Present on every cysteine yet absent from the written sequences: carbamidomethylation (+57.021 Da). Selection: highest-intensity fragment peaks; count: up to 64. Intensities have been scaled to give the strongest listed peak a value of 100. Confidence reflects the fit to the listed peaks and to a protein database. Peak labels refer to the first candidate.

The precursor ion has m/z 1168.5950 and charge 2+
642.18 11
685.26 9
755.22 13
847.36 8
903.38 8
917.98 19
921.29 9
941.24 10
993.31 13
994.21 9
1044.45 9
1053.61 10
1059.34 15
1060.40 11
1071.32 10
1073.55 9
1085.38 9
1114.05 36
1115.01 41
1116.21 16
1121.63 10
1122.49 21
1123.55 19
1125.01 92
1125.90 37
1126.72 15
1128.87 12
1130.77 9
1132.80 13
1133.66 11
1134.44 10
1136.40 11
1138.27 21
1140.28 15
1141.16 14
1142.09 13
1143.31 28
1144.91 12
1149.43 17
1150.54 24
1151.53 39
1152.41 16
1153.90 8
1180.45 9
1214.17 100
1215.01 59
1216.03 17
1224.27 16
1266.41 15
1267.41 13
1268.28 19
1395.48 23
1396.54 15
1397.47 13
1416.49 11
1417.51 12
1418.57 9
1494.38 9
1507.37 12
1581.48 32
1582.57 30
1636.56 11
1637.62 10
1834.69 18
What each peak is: 993.31 is y9, 1122.49 is y10, 1266.41 is y12, 1395.48 is y13, 1494.38 is y14, 1581.48 is y15, 755.22 is b7, 941.24 is b9, 994.21 is y9 iso1, 1267.41 is y12 iso1, 1396.54 is y13 iso1, 1582.57 is y15 iso1
Proposed peptides:
* VITDINVSVESGEFDTEGLLAK [fairly confident]
PTMs: none | Molecular formula: C102H166N24O38 | Monoisotopic mass: 2335.1795 Da | Precursor mass error: -1.7 ppm | Share of listed intensity explained: 17% | Bond coverage: 6 of 21 | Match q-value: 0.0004 | Order not shown by the fragments: V1-V7, S11-G12, F14-K22

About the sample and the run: Protein digestion was performed with trypsin. Method used for fragmentation: CID. MS2 resolution: low (0.5 m/z tolerance).